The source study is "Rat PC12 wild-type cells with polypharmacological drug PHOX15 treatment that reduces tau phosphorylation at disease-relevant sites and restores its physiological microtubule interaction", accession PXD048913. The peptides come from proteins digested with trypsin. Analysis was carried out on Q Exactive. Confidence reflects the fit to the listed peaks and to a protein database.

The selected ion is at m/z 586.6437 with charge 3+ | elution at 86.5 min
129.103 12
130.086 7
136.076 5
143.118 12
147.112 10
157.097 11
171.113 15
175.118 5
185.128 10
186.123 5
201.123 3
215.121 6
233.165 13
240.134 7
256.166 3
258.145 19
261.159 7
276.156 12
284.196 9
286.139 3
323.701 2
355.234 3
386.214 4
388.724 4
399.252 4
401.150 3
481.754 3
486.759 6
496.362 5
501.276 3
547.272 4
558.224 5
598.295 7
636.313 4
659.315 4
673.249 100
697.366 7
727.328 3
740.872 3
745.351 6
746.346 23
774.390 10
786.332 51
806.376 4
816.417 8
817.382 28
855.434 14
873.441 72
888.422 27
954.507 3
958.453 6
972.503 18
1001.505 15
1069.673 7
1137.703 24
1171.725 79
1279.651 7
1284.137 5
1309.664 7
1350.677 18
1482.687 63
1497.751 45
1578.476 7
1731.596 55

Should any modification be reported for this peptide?
No, none to report.

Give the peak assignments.
ion	m/z
y1	175.118
y6²⁺	388.724
y8²⁺	481.754
y9²⁺	547.272
y11	1279.651
y12	1350.677
y13	1497.751
b2	261.159
y7-H2O	873.441
y13-NH3²⁺	740.872
a2	233.165

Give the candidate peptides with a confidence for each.
FLFASVMADKDTTRR
Est. probability: 90%
Looks chimeric with: AVLAASSSYFR, 2+, precursor 586.31. Ions: b2 171.113, b3 284.196, b4 355.234, y5 659.315, y6 746.346, y7 817.382, y8 888.422, y9 1001.505